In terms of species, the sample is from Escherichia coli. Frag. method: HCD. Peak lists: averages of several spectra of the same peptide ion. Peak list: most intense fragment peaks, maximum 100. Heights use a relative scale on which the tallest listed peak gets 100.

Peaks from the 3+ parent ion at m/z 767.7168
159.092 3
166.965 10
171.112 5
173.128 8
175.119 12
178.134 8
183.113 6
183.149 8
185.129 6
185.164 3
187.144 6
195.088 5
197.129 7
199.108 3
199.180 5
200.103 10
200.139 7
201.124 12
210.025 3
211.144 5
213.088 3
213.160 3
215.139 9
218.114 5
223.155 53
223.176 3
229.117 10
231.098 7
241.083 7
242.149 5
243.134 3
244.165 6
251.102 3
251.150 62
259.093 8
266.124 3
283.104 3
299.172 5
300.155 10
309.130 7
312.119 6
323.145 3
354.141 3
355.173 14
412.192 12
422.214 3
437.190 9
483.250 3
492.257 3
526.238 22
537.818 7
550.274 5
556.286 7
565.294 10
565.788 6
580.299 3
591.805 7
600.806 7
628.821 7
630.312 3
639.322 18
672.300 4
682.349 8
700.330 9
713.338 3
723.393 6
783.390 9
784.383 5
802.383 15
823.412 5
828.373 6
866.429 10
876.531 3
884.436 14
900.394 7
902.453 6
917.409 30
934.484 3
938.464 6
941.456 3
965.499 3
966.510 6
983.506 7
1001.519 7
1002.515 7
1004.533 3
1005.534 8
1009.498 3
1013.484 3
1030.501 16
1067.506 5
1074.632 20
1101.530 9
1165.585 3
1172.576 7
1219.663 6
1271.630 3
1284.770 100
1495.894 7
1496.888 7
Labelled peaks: y2 +QA = 218.114, y3 +H = 355.173, y4 +G = 412.192, y5 +N = 526.238, y6 +I = 639.322, y7 +Y = 802.383, y8 +D = 917.409, y9 +I = 1030.501, y10 +A = 1101.530, y11 +A = 1172.576, b2 +EE = 259.093, b8 = 902.453, b9 +V = 1001.519, b10 2+ +Q = 565.294, b11 2+ +A = 600.806, b12 +A = 1271.630, y2-H2O = 200.103, y8-NH3 = 900.394, y9-NH3 = 1013.484, b2-H2O = 241.083, b3-H2O = 312.119, b6-H2O = 682.349, b7-H2O = 783.390, b7-NH3 = 784.383, b8-H2O = 884.436, b9-H2O = 983.506, b9-H2O 2+ = 492.257, b10-H2O 2+ = 556.286, b11-H2O 2+ = 591.805, b15-NH3 2+ = 823.412, a2 = 231.098, int(VQA) = 299.172, int(AID) = 300.155, int(NGH) = 309.130, int(GHQ) = 323.145, int(INGH) = 422.214, int(NGHQ) = 437.190, b10 2+ M+1 = 565.788, b9 M+1 = 1002.515
Leading candidate: EEAEKITTVQAAIDYINGHQA, confident
Elemental formula: C99H157N27O36; Calculated mass: 2300.1285 Da; Matched intensity: 39%; Bond coverage: 13 of 20; Protein: Acyl carrier protein (acpP, P0A6A8); Location: 58-78